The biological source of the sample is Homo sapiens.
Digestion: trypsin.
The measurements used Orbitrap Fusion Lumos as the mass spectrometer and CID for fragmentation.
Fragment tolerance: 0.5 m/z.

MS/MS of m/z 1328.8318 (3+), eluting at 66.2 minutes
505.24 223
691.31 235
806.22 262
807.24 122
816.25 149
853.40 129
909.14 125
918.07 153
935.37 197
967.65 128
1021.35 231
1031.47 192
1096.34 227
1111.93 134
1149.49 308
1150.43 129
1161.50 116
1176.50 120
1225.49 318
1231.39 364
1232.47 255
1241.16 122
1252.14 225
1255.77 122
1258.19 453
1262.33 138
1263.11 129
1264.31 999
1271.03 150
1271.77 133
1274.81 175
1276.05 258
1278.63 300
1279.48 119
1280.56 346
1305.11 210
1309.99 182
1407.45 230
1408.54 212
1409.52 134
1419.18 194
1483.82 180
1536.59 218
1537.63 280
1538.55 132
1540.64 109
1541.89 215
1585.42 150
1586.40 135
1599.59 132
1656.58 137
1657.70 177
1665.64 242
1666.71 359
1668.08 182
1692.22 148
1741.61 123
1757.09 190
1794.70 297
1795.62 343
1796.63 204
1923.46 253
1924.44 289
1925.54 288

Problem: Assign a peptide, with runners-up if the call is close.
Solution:
- [+229.1629]-LDNEDGFEEEEEEEEEM[+15.9949]T[+79.9663]DES[+79.9663]EEDGEEK[+229.1629] [99%]

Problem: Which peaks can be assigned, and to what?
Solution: 505.24 -> y2 | 691.31 -> y4 | 806.22 -> y5 | 807.24 -> y5 iso1 | 816.25 -> b5 | 853.40 -> y12-H3PO4++ | 935.37 -> y6 | 1031.47 -> y14++ | 1096.34 -> y15++ | 1149.49 -> b8 | 1150.43 -> b8 iso1 | 1231.39 -> y8 | 1232.47 -> y8 iso1 | 1264.31 -> b19-H3PO4++ | 1278.63 -> b9 | 1279.48 -> b9 iso1 | 1280.56 -> y18-H2O++ | 1305.11 -> y19-H3PO4++ | 1407.45 -> b10 | 1408.54 -> b10 iso1 | 1536.59 -> b11 | 1585.42 -> y23++ | 1656.58 -> y11 | 1665.64 -> b12 | 1794.70 -> b13 | 1795.62 -> b13 iso1

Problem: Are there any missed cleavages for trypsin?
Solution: Missed sites: 0.

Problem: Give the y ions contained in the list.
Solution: y2, y4, y5, y6, y8, y11, y14, y15 and y23.

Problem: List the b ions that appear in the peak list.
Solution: b5, b8, b9, b10, b11, b12 and b13.

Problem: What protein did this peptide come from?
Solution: Claspin (CLSPN, Q9HAW4), residues 622 to 649.